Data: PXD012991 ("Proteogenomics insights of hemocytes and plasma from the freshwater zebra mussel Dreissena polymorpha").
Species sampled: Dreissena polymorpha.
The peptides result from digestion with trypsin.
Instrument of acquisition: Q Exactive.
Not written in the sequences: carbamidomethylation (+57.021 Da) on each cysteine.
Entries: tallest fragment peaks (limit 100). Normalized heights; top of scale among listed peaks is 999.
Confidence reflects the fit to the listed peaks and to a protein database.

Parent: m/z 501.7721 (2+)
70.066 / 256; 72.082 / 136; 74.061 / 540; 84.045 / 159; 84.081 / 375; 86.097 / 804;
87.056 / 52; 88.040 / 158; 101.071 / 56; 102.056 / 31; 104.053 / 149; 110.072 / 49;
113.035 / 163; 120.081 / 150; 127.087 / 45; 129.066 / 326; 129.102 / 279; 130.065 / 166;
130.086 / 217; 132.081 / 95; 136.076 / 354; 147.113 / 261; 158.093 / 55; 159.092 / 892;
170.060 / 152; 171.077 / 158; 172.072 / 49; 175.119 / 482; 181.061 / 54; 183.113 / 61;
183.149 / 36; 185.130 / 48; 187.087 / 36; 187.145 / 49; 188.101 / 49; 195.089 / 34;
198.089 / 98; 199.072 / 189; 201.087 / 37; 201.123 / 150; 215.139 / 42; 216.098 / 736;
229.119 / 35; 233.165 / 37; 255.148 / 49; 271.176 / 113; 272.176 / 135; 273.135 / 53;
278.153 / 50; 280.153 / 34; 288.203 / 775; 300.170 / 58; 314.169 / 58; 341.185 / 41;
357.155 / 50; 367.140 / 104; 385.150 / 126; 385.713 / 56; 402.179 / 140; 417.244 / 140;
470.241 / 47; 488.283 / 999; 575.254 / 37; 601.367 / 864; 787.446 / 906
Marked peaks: 74.06: a1; 84.05: E-H2O immonium; 86.10: L/I immonium; 87.06: N immonium; 102.06: E immonium; 158.09: y1-NH3; 159.09: W immonium; 175.12: y1; 185.13: LA internal; 188.10: a2; 198.09: b2-H2O; 199.07: b2-NH3; 201.09: AE internal; 216.10: b2; 271.18: y2-NH3; 272.18: WL-CO internal; 288.20: y2; 300.17: WL internal; 314.17: LAE internal; 385.15: b3-NH3; 385.71: y6-NH3++; 402.18: b3; 417.24: y3; 488.28: y4; 601.37: y5; 787.45: y6
Suggested sequence: TNWLAEIR [confident, 99%]
Modified residues: none
Calculated monoisotopic mass: 1001.5294 Da
Share of listed intensity explained: 65%
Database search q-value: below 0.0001
Organism: Dreissena polymorpha
Precursor neutral mass: 1001.530 Da